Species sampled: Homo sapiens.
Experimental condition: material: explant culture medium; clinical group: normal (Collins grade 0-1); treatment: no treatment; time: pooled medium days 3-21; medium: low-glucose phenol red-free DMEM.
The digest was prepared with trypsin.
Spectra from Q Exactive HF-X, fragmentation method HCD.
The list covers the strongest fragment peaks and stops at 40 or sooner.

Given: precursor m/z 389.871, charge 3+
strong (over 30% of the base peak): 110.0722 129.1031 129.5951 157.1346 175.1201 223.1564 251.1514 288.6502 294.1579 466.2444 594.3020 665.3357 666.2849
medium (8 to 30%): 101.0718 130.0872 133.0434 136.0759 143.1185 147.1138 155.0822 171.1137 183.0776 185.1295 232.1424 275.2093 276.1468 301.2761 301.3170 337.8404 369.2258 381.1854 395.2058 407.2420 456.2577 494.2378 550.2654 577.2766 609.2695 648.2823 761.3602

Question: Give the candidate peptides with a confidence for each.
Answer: GVHIPNC(+57.02)DKK, probability 99%

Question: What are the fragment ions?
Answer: 147.11: y(1); 275.21: y(2); 550.27: y(4); 761.36: y(6); 381.19: y(6)++; 337.84: y(8)+++; 294.16: b(3); 407.24: b(4); 130.09: y(1)-NH3; 129.60: y(2)-NH3++; 276.15: b(3)-H2O; 129.10: a(2); 110.07: Imm-H; 133.04: Imm-C(cam)